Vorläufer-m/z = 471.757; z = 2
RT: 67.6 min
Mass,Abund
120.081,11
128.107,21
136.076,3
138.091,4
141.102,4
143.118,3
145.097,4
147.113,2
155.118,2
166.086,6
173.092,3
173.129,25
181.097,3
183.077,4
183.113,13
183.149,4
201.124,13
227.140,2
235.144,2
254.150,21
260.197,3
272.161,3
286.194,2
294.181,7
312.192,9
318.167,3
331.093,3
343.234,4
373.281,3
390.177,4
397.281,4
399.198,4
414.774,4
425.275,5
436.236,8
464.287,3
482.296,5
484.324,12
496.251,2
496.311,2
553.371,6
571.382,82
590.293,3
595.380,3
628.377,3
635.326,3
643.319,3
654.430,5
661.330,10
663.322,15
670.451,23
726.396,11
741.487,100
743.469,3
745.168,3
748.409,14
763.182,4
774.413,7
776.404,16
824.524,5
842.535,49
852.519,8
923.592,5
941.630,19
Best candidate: APIASIHSF (very likely)
Modified residues: none
Chemical formula: C44H67N11O12
Intensity explained: 9%
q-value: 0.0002
Measured neutral mass: 941.499 Da
Order not shown by the fragments: S5-I6, H7-S8
Peak identities: Imm-F = 120.081 | a2 = 141.102 | y1 = 166.086 | y3 = 390.177 | y8^2 = 436.236 | y5 = 590.293 | y6-18 = 643.319 | y6 = 661.330 | y7 = 774.413
Apparently also in the isolation window: VTAVPTLLK, charge 2, m/z 471.31; its peaks: y1 = 147.113 | b2 = 201.124 | y2 = 260.197 | b3 = 272.161 | y3 = 373.281 | y5 = 571.382 | y6 = 670.451 | y7 = 741.487 | y8 = 842.535

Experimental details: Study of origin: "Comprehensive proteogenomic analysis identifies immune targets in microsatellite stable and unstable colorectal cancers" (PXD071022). The sample was prepared from Homo sapiens. Sample conditions: material: primary tumor tissue (colon); clinical group: gastrointestinal stromal tumor; extract: HLA class I peptides (W6/32 immunoprecipitation). Take into account that no protease digestion was applied to these peptides. Mass spectrometer used: Orbitrap Ascend.